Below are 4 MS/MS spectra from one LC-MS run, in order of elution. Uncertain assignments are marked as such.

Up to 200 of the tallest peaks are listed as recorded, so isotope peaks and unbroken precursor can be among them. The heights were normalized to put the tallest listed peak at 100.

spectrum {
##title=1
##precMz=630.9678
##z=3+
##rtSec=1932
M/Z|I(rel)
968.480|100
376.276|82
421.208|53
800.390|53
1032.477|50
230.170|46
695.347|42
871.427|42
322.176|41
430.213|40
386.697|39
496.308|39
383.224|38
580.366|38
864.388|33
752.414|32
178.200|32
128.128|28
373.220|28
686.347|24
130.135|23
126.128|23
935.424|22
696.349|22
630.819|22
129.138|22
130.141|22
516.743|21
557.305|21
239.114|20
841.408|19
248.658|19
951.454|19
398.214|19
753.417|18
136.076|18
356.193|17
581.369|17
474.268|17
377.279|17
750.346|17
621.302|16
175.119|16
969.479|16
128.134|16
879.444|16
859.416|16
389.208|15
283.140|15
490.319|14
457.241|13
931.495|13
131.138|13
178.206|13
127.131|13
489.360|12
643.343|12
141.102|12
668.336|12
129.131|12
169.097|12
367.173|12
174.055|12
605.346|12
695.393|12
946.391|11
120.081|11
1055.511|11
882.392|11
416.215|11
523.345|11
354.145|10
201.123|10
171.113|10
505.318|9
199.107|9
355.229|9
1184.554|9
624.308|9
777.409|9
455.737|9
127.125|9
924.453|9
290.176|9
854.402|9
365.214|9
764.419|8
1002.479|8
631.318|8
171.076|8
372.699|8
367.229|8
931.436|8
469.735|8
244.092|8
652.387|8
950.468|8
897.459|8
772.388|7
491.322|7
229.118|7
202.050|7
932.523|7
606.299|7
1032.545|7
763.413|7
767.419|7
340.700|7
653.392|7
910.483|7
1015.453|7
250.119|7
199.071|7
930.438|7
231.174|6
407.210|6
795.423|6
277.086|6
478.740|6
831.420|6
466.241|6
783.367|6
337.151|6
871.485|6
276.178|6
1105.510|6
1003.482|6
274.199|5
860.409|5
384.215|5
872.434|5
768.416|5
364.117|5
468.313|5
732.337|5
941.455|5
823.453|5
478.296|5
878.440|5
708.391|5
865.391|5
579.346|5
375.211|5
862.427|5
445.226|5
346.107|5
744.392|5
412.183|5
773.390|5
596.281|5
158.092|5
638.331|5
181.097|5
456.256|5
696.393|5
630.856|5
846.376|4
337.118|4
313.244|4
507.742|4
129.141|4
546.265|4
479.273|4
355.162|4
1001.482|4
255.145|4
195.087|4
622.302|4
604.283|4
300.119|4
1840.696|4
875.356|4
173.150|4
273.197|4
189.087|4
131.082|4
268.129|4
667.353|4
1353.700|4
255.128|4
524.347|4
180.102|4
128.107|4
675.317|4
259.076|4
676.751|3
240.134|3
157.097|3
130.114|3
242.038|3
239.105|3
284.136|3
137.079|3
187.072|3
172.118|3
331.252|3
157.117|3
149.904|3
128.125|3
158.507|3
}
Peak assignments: 175.12 is y1 +R; 373.22 is y3 +PT; 474.27 is y4 +T; 621.30 is y5 +M(ox); 750.35 is y6 +E; 864.39 is y7 +N; 935.42 is y8 +A; 1032.48 is y9 +P; 516.74 is y9^2; 367.23 is b1 +(tmt)-H; 643.34 is b3 +LM(diox); 322.18 is b3^2; 772.39 is b4 +E; 386.70 is b4^2; 859.42 is b5 +S; 430.21 is b5^2; 478.74 is b6^2 +P; 158.09 is y1-NH3; 356.19 is y3-NH3; 456.26 is y4-H2O; 457.24 is y4-NH3; 557.31 is y5-CH4SO; 686.35 is y6-CH4SO; 732.34 is y6-H2O; 800.39 is y7-CH4SO; 846.38 is y7-H2O; 871.43 is y8-CH4SO; 968.48 is y9-CH4SO; 1015.45 is y9-NH3; 507.74 is y9-H2O^2; 1055.51 is y10-CH4SO; 1184.55 is y11-CH4SO; 841.41 is b5-H2O; 421.21 is b5-H2O^2; 469.74 is b6-H2O^2; 744.39 is a4; 831.42 is a5; 283.14 is int(PAN); 412.18 is int(PANE); 230.17 is tag ion; 126.13 is reporter; 127.13 is reporter; 127.13 is reporter; 128.13 is reporter; 128.13 is reporter; 128.13 is reporter; 129.13 is reporter; 129.14 is reporter; 129.14 is reporter; 130.14 is reporter; 130.14 is reporter; 131.14 is reporter; 231.17 is tag ion iso1; 622.30 is y5 iso1; 773.39 is b4 iso1; 865.39 is y7 iso1; 872.43 is y8-CH4SO iso1; 969.48 is y9-CH4SO iso1
Candidates, best first:
- (tmt)-HLM(diox)ESPANEM(ox)TPTR: 90%
Modifications: a TMT 6/10/11-plex tag on the N-terminus, dioxidation on M3 and oxidation on M10
Chemical formula: C74[13C]4H128N21[15N]O28S2
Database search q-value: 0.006
Taxon: Mus musculus
Measured neutral mass: 1889.882 Da
Residues whose order the peaks leave open: L2-M3, P12-T13

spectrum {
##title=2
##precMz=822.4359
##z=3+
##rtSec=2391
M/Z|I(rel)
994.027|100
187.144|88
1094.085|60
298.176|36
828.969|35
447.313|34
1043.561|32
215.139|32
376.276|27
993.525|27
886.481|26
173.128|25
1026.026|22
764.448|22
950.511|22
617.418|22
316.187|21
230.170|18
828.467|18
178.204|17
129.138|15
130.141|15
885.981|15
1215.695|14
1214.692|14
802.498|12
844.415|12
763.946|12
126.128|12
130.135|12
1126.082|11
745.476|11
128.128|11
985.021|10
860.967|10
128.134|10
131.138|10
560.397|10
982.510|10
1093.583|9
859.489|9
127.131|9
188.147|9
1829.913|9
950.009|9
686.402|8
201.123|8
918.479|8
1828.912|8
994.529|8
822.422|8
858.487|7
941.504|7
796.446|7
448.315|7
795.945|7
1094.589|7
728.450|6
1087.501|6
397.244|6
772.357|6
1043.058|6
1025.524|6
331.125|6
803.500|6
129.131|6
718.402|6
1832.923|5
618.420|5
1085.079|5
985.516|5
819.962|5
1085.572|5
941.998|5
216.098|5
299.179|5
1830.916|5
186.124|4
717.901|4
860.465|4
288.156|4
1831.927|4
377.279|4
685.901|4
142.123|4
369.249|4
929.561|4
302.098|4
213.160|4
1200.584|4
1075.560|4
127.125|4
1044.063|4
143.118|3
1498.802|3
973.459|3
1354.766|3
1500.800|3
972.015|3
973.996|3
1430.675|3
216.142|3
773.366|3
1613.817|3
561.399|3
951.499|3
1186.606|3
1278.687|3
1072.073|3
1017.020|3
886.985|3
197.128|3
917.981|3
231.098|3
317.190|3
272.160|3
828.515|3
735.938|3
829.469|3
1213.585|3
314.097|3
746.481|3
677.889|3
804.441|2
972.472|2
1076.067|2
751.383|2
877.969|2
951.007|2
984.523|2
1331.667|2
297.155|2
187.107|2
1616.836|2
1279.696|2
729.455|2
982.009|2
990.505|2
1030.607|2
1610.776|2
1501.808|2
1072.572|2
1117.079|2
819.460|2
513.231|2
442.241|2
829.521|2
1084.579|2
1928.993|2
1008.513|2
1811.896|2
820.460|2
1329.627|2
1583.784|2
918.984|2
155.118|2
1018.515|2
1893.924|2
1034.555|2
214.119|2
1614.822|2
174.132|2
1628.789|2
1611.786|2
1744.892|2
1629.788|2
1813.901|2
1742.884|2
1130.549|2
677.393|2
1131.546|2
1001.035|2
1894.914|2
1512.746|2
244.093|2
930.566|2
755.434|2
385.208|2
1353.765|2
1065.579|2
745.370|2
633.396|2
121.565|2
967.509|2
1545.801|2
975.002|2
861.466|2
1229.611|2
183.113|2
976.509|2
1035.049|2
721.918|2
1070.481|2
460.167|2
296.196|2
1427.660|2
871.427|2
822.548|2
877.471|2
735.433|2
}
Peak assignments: 376.28 is y1 +K(tmt); 1026.03 is y16^2; 1075.56 is y17^2 +V; 1126.08 is y18^2 +T; 215.14 is b2 +TI; 316.19 is b3 +T; 994.03 is y16-CH4SO^2; 1017.02 is y16-H2O^2; 1043.56 is y17-CH4SO^2; 1094.09 is y18-CH4SO^2; 1117.08 is y18-H2O^2; 197.13 is b2-H2O; 298.18 is b3-H2O; 397.24 is b4-H2O; 1811.90 is b17-H2O; 187.14 is a2; 272.16 is int(GTI); 230.17 is tag ion; 126.13 is reporter; 127.13 is reporter; 127.13 is reporter; 128.13 is reporter; 128.13 is reporter; 129.13 is reporter; 129.14 is reporter; 130.14 is reporter; 130.14 is reporter; 131.14 is reporter; 188.15 is a2 iso1; 216.14 is b2 iso1; 299.18 is b3-H2O iso1; 317.19 is b3 iso1; 377.28 is y1 iso1; 994.53 is y16-CH4SO^2 iso1; 1044.06 is y17-CH4SO^2 iso1; 1076.07 is y17^2 iso1; 1094.59 is y18-CH4SO^2 iso1
Candidates, best first:
- TITVRGTIEAC(cam)ANAEIEIM(ox)K(tmt): 25%
- other: 75%
Measured neutral mass: 2464.286 Da

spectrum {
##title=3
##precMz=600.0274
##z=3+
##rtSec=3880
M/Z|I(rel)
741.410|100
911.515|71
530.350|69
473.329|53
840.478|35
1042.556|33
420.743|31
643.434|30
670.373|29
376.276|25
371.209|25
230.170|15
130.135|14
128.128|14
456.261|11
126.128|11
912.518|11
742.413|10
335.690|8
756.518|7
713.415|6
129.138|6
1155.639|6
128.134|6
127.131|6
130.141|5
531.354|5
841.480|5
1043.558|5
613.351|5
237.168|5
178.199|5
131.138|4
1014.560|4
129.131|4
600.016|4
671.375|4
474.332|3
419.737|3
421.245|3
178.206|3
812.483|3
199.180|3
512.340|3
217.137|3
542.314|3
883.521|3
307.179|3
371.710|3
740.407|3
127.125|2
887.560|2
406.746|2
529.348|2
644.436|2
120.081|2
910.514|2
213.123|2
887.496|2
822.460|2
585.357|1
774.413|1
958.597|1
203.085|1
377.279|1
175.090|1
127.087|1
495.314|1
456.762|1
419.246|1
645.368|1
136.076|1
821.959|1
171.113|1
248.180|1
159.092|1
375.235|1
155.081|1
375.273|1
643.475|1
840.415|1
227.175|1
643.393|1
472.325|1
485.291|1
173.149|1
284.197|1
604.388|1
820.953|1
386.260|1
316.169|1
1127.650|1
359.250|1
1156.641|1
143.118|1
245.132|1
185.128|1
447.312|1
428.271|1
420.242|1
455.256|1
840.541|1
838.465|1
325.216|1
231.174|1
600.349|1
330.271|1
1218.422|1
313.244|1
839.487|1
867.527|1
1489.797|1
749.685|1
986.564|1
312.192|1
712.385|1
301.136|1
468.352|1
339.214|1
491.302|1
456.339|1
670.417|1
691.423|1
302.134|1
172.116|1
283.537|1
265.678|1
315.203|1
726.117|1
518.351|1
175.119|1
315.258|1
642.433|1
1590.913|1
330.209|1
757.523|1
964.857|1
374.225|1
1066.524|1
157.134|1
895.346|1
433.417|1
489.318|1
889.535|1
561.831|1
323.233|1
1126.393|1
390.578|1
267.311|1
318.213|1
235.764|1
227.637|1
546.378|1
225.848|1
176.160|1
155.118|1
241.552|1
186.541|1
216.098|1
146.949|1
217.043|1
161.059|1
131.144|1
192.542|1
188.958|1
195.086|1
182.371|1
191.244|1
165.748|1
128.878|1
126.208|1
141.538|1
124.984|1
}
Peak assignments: 376.28 is y1 +K(tmt); 473.33 is y2 +P; 237.17 is y2^2; 530.35 is y3 +G; 265.68 is y3^2; 643.43 is y4 +I; 756.52 is y5 +L; 887.56 is y6 +M; 958.60 is y7 +A; 428.27 is b2 +(tmt)-PT; 485.29 is b3 +G; 542.31 is b4 +G; 613.35 is b5 +A; 670.37 is b6 +G; 741.41 is b7 +A; 840.48 is b8 +V; 911.52 is b9 +A; 1042.56 is b10 +M; 1155.64 is b11 +L; 359.25 is y1-NH3; 512.34 is y3-H2O; 822.46 is b8-H2O; 585.36 is a5; 713.42 is a7; 812.48 is a8; 883.52 is a9; 1014.56 is a10; 1127.65 is a11; 127.09 is int(GP-CO); 143.12 is int(AV-CO); 155.08 is int(GP); 171.11 is int(AV); 175.09 is int(AM-CO); 199.18 is int(LI-CO); 203.09 is int(AM); 216.10 is int(TGG); 217.14 is int(ML-CO); 227.18 is int(LI); 245.13 is int(ML); 284.20 is int(LIG); 316.17 is int(AML); 230.17 is tag ion; 126.13 is reporter; 127.13 is reporter; 127.13 is reporter; 128.13 is reporter; 128.13 is reporter; 129.13 is reporter; 129.14 is reporter; 130.14 is reporter; 130.14 is reporter; 131.14 is reporter; 131.14 is reporter; 231.17 is tag ion iso1; 377.28 is y1 iso1; 474.33 is y2 iso1; 531.35 is y3 iso1; 644.44 is y4 iso1; 671.38 is b6 iso1; 742.41 is b7 iso1; 757.52 is y5 iso1; 841.48 is b8 iso1; 912.52 is b9 iso1; 1043.56 is b10 iso1; 1156.64 is b11 iso1
Candidates, best first:
- (tmt)-PTGGAGAVAMLIGPK(tmt): 99%
Modifications: a TMT 6/10/11-plex tag on the N-terminus and a TMT 6/10/11-plex tag on K15
Chemical formula: C75[13C]8H142N18[15N]2O21S
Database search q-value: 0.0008
Taxon: Mus musculus
Measured neutral mass: 1797.060 Da
Residues whose order the peaks leave open: P1-T2

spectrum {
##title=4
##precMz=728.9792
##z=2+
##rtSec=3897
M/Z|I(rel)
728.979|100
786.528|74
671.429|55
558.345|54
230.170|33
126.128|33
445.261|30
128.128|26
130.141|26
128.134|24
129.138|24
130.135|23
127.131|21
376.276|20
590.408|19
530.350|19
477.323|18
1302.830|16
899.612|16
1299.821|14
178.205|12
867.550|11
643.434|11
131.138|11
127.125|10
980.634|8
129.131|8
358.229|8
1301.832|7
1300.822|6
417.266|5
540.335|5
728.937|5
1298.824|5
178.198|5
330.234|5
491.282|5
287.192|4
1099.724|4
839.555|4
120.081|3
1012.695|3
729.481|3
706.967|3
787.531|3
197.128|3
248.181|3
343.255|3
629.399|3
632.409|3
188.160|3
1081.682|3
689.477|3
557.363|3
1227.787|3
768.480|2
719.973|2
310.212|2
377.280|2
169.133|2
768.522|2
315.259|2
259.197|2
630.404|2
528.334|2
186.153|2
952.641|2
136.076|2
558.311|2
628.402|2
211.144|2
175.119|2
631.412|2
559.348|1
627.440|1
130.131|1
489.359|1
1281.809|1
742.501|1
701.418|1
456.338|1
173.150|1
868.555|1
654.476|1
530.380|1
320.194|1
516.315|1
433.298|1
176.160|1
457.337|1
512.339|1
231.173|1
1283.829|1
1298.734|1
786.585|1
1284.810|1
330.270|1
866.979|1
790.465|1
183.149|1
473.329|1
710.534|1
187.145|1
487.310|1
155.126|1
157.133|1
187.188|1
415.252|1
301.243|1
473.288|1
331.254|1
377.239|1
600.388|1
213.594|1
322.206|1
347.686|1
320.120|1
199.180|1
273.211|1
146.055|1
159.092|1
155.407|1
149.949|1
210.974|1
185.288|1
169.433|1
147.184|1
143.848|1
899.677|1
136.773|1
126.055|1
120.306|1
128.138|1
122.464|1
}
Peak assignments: 376.28 is y1 +K(tmt); 477.32 is y2 +T; 590.41 is y3 +L; 689.48 is y4 +V; 786.53 is y5 +P; 899.61 is y6 +L; 1012.70 is y7 +L; 1099.72 is y8 +S; 287.19 is b1 +(tmt)-G; 358.23 is b2 +A; 445.26 is b3 +S; 558.35 is b4 +L; 671.43 is b5 +L; 768.48 is b6 +P; 867.55 is b7 +V; 980.63 is b8 +L; 1081.68 is b9 +T; 768.52 is y5-H2O; 540.34 is b4-H2O; 259.20 is a1; 330.23 is a2; 417.27 is a3; 530.35 is a4; 643.43 is a5; 839.56 is a7; 952.64 is a8; 719.97 is parent-H2O^2; 728.98 is parent^2; 169.13 is int(PV-CO); 183.15 is int(LP-CO); 197.13 is int(PV); 211.14 is int(LP); 310.21 is int(LPV); 230.17 is tag ion; 126.13 is reporter; 127.13 is reporter; 127.13 is reporter; 128.13 is reporter; 128.13 is reporter; 128.14 is reporter; 129.13 is reporter; 129.14 is reporter; 130.13 is reporter; 130.14 is reporter; 130.14 is reporter; 131.14 is reporter; 231.17 is tag ion iso1; 377.28 is y1 iso1; 559.35 is b4 iso1; 729.48 is parent^2 iso1; 787.53 is y5 iso1; 868.56 is b7 iso1
Candidates, best first:
- (tmt)-GASLLPVLTK(tmt): 99%
Modifications: a TMT 6/10/11-plex tag on the N-terminus and a TMT 6/10/11-plex tag on K10
Chemical formula: C62[13C]8H123N13[15N]2O17
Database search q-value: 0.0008
Taxon: Mus musculus
Measured neutral mass: 1455.944 Da
Termini: one end was not made by the enzyme
Residues whose order the peaks leave open: none

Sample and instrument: The sample material stems from Mus musculus. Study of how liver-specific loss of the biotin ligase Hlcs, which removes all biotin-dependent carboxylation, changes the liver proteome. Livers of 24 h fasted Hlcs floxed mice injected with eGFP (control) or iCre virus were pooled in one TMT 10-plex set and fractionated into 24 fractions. Sample details: run type: fraction series; material: liver; genotype: Hlcs floxed; time: 24 h fasted; tmt mix: eGFP-injected control and iCre-injected Hlcs liver knockout; fraction: 12. The proteins underwent trypsin digestion. Note that the data were acquired on Orbitrap Fusion Lumos with HCD fragmentation.